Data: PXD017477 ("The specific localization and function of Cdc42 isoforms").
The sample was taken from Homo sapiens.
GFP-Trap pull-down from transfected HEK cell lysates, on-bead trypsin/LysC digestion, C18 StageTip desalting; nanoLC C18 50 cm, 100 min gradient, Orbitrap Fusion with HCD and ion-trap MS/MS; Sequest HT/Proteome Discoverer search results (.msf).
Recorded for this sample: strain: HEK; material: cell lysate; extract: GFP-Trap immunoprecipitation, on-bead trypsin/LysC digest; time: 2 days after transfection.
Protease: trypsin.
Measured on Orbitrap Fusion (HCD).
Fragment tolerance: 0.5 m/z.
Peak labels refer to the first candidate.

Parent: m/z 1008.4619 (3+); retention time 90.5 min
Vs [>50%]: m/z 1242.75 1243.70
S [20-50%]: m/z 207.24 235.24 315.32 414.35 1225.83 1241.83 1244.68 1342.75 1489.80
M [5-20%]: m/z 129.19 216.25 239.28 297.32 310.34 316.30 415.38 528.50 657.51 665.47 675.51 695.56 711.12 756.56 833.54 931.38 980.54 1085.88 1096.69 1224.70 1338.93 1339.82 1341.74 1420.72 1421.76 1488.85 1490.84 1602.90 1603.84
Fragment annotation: 310.34 [y2 +YK], 665.47 [y5 +PEE], 833.54 [y7 +PA], 980.54 [y8 +F], 1224.70 [y10 +ED], 1420.72 [y12 +PV], 711.12 [y12++], 1085.88 [y18++], 1338.93 [y22++], 235.24 [b2 +SF], 129.19 [y1-H2O], 207.24 [a2], 1421.76 [y12 isotope]
Sequences that fit:
#1 SFLDDFESKYSFHPVEDFPAPEEYK - 90%
Formula: C142H191N29O45; Theoretical neutral mass: 3022.3549 Da; Intensity explained: 25%; Backbone bonds with an ion: 9 of 24; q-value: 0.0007; Protein match: WAS/WASL-interacting protein family member 2 (WIPF2, Q8TF74); Species: Homo sapiens